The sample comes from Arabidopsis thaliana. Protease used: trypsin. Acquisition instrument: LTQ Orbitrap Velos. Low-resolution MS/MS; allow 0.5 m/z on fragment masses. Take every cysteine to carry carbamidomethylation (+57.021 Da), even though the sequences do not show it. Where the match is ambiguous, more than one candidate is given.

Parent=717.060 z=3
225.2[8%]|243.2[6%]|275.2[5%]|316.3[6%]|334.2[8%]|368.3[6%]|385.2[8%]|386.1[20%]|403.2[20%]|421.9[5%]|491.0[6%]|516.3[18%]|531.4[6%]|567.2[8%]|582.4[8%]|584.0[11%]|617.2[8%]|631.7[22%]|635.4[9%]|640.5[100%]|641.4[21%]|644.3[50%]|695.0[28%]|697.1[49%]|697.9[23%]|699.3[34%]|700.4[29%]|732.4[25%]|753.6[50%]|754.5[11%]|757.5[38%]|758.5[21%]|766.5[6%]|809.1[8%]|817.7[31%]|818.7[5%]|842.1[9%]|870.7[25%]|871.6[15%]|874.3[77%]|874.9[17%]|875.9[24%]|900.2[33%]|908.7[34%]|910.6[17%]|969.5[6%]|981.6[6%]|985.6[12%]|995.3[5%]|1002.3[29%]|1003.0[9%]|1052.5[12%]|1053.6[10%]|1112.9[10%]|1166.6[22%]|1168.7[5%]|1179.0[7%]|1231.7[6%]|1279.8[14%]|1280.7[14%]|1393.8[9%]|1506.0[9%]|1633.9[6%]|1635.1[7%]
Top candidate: [+42.0106]-YQSTLQFAANLLLQIQQK 85%
Formula: C98H157N25O29
Explained intensity: 63%
Bond coverage: 13 of 17
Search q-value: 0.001
Peaks accounted for: 275.2 -> y2 | 403.2 -> y3 | 516.3 -> y4 | 644.3 -> y5 | 757.5 -> y6 | 870.7 -> y7 | 1168.7 -> y10 | 908.7 -> y16++ | 334.2 -> b2 | 635.4 -> b5 | 910.6 -> b7 | 981.6 -> b8 | 1052.5 -> b9 | 1166.6 -> b10 | 584.0 -> b10++ | 1279.8 -> b11 | 640.5 -> b11++ | 697.1 -> b12++ | 1506.0 -> b13 | 753.6 -> b13++ | 1633.9 -> b14 | 817.7 -> b14++ | 874.3 -> b15++ | 1002.3 -> b17++ | 385.2 -> y3-H2O | 316.3 -> b2-H2O | 617.2 -> b5-H2O | 631.7 -> b11-H2O++ | 758.5 -> y6 13C | 871.6 -> y7 13C | 1053.6 -> b9 13C